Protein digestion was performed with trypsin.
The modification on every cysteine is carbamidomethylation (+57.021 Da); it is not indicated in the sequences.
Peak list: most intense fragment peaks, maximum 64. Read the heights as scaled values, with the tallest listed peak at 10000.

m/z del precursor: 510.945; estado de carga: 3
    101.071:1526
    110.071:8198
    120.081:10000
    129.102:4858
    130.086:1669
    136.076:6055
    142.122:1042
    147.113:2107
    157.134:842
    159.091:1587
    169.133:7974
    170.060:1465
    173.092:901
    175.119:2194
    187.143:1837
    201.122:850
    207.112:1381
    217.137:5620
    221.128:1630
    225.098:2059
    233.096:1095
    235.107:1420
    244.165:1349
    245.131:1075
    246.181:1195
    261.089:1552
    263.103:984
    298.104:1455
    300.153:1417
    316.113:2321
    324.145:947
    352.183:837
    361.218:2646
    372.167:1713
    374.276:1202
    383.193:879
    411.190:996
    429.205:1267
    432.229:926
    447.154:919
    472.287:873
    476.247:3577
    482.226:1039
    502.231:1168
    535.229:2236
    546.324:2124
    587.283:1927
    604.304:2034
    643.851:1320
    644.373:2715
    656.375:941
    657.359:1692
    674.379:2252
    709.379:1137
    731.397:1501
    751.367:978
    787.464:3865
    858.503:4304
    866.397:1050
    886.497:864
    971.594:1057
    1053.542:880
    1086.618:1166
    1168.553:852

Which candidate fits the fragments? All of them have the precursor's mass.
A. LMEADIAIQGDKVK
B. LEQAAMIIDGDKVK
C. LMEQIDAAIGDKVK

Candidate A, LMEADIAIQGDKVK. Tally of matched b and y ions: 12 for A, 5 for B and 8 for C.

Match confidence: 0.99
Matched peaks:
* 101.071 = Imm-Q
* 129.102 = y1-H2O+
* 130.086 = y1-NH3+
* 147.113 = y1+
* 217.137 = a2+
* 245.131 = b2+
* 246.181 = y2+
* 298.104 = internal EAD-H2O
* 300.153 = internal ADI
* 316.113 = internal EAD
* 374.276 = y3+
* 447.154 = internal MEAD
* 546.324 = y5+
* 643.851 = y12++
* 656.375 = y6-H2O+
* 657.359 = y6-NH3+
* 674.379 = y6+
* 709.379 = y13++
* 787.464 = y7+
* 858.503 = y8+
* 971.594 = y9+
* 1086.618 = y10+
Likely also present: HSFYM(ox)LDKHDFQDSVR, charge 4, m/z 510.99; its peaks: y1+ 175.119, b2+ 225.098, y3+ 361.218, b3+ 372.167, y4+ 476.247, b4+ 535.229, y5+ 604.304, y6+ 751.367, y7+ 866.397